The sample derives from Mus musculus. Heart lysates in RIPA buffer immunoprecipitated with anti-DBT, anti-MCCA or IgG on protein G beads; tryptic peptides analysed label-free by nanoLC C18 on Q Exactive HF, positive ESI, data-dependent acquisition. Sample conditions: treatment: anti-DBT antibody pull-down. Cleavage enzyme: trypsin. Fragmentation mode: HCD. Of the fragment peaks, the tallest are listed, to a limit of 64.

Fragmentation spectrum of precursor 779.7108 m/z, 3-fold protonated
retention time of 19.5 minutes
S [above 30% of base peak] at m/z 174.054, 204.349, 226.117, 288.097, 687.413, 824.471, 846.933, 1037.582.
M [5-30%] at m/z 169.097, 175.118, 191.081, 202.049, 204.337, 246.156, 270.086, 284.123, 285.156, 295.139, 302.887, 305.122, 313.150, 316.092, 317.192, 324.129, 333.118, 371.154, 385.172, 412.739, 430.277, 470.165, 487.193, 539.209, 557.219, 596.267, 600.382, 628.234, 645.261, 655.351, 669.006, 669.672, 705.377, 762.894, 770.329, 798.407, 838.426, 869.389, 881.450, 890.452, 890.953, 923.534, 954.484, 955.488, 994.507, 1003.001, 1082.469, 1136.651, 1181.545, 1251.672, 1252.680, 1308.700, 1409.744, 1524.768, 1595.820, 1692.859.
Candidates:
1. W(diox)NPGASPADTGDVNVHSGIIAAR, 0.90
PTMs: dioxidation on W1
Calculated mass: 2336.1145 Da
Matched intensity: 68%
Bonds covered: 20 of 22
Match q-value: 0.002
From protein: Glycogen debranching enzyme (Agl, F8VPN4)
Organism: Mus musculus
Observed mass: 2336.111 Da
Residues whose order the peaks leave open: W1-N2, G18-I19
Interpreted peaks: {"169.097": "internal-PA", "175.118": "y_1", "191.081": "a_1", "226.117": "internal-PGA", "246.156": "y_2", "284.123": "internal-PAD", "305.122": "a_2", "313.150": "internal-PGAS", "316.092": "b_2-NH3", "317.192": "y_3", "333.118": "b_2", "371.154": "internal-SPAD", "385.172": "internal-PADT", "412.739": "y_8^2", "430.277": "y_4", "470.165": "b_4-NH3", "487.193": "b_4", "557.219": "internal-PADTGD", "600.382": "y_6", "628.234": "b_6-NH3", "645.261": "b_6", "669.006": "y_21^3", "687.413": "y_7", "705.377": "y_14^2", "762.894": "y_15^2", "798.407": "y_16^2", "824.471": "y_8", "838.426": "y_17-NH3^2", "846.933": "y_17^2", "881.450": "y_18-H2O^2", "890.452": "y_18^2", "890.953": "y_18^2+i", "923.534": "y_9", "954.484": "y_20^2", "1003.001": "y_21^2", "1037.582": "y_10", "1136.651": "y_11", "1251.672": "y_12", "1252.680": "y_12+i", "1308.700": "y_13", "1409.744": "y_14", "1524.768": "y_15", "1595.820": "y_16", "1692.859": "y_17"}